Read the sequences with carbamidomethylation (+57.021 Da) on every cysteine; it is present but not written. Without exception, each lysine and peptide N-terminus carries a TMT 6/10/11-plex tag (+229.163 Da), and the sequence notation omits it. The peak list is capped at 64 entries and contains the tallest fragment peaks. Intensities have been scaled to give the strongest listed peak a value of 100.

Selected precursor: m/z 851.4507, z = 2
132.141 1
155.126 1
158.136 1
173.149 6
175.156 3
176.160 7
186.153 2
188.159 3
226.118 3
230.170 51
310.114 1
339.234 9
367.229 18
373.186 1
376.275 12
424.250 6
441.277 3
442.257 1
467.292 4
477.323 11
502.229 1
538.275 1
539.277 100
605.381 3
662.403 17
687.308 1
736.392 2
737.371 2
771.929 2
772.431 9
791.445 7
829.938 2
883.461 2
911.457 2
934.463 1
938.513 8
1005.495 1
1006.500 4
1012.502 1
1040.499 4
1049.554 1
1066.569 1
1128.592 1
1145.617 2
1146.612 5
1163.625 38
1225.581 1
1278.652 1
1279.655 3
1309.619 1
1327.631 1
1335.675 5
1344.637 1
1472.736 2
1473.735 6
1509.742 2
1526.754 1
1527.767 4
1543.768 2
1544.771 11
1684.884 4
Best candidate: HGDPQFEGQTK
Match probability: 0.99
Mods: only the fixed ones; Molecular formula: C69[13C]8H118N18[15N]2O23; Calculated mass: 1700.8888 Da; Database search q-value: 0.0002; Precursor neutral mass: 1700.887 Da; Order not fixed by the main ion series: none
Peak annotations: int(PQ) = 226.12; whole tag = 230.17; a1+ = 339.23; b1+ = 367.23; int(PQF) = 373.19; y1+ = 376.28; b2+ = 424.25; y2+ = 477.32; int(PQFE) = 502.23; b3+ = 539.28; y3+ = 605.38; y4+ = 662.40; int(PQFEGQ) = 687.31; y5+ = 791.45; a6+ = 883.46; b6+ = 911.46; y6+ = 938.51; a7+ = 1012.50; b7+ = 1040.50; y7-NH3+ = 1049.55; y7+ = 1066.57; y8-H2O+ = 1145.62; y8+ = 1163.63; b9+ = 1225.58; y9+ = 1278.65; y10+ = 1335.68

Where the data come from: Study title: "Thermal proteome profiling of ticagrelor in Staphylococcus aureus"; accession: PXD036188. The sample material stems from Staphylococcus aureus. Digested with trypsin. Spectra from Q Exactive.